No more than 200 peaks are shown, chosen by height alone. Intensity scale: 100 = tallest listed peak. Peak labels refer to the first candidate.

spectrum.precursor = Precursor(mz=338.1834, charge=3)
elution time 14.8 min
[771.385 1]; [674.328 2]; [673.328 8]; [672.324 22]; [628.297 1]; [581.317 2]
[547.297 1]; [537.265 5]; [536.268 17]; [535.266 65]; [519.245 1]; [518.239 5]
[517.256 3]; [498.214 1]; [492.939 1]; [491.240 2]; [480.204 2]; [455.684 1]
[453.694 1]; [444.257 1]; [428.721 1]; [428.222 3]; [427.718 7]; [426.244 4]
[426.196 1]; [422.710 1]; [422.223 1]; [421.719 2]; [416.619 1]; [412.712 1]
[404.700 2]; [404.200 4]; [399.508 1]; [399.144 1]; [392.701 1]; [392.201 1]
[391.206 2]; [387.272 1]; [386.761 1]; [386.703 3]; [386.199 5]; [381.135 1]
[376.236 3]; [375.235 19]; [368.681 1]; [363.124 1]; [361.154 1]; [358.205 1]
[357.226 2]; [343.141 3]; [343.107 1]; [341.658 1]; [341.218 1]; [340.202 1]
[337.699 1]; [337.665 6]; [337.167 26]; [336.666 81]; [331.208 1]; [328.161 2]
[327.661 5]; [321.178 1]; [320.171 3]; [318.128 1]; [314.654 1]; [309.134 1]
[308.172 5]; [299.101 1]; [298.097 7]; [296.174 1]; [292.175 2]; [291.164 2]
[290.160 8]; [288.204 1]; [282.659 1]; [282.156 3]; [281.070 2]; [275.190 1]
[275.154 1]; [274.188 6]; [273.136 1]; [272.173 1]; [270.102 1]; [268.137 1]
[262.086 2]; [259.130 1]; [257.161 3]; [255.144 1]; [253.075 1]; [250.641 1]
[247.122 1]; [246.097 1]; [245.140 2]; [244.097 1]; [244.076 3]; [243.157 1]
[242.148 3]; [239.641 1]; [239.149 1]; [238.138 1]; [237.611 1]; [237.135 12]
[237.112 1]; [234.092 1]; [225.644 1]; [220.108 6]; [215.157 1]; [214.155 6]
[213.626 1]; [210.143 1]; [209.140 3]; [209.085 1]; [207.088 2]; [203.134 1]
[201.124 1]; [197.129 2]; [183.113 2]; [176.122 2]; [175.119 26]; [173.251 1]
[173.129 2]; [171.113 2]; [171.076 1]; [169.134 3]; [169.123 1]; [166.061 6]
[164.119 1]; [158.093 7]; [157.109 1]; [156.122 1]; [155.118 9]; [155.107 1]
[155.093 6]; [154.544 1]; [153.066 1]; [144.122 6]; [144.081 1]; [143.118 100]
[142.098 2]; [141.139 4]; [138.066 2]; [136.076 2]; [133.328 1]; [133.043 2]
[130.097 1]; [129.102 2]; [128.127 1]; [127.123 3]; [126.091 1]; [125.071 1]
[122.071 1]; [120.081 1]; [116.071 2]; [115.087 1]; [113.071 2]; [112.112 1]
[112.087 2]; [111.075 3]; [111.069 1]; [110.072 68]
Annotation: Imm-H 110.072; Imm-H+i 111.075; Imm-R-NH3 112.087; Imm-C(cam) 133.043; a1 143.118; a1+i 144.122; y1-H2O 157.109; y1-NH3 158.093; b1 171.113; internal-TV-CO 173.129; y1 175.119; y1+i 176.122; internal-TV-H2O 183.113; internal-TV 201.124; internal-VH-CO 209.140; internal-VH-CO+i 210.143; a2 214.155; a2+i 215.157; internal-C(cam)T-CO 234.092; internal-VH 237.135; internal-VH+i 238.138; b4(2+) 239.641; b2 242.148; internal-C(cam)T-H2O 244.076; y2-NH3 257.161; y4-H2O(2+) 259.130; internal-C(cam)T 262.086; y4(2+) 268.137; internal-HC(cam)-CO 270.102; y2 274.188; y2+i 275.190; internal-HC(cam) 298.097; internal-HC(cam)+i 299.101; internal-AVH 308.172; y5-H2O(2+) 327.661; y5-H2O(2+)+i 328.161; b3 341.218; internal-C(cam)TV-H2O 343.141; y3-H2O 357.226; y3-NH3 358.205; internal-C(cam)TV 361.154; y3 375.235; y3+i 376.236; internal-HC(cam)T-H2O 381.135; y6(2+) 386.199; y6(2+)+i 386.703; internal-HC(cam)T 399.144; y7-H2O(2+) 412.712; y7(2+) 421.719; y7(2+)+i 422.223; internal-VHC(cam)T 498.214; y4-H2O 517.256; y4-NH3 518.239; y4-NH3+i 519.245; y4 535.266; y4+i 536.268; y5 672.324; y5+i 673.328; y5+2i 674.328
Best match: (cam)-IAVHC(cam)TVR - 0.85
Calculated monoisotopic mass: 1011.5284 Da
Error: -0.0 ppm
Explained intensity: 64%
Bond coverage: 7 of 7
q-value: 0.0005
Protein match: Large ribosomal subunit protein uL5 (RPL11, P62913)
Residues: 68-75
Protein's organism: Homo sapiens
Precursor neutral mass: 1011.528 Da
Order not shown by the fragments: none

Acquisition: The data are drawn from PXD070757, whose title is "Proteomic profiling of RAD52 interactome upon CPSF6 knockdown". Source species: Homo sapiens. Sample details: strain: HEK293T; material: cells; treatment: RAD52-FLAG bait; extract: anti-FLAG immunoprecipitation. For digestion, trypsin was used. How were the spectra acquired? On Q Exactive, using HCD.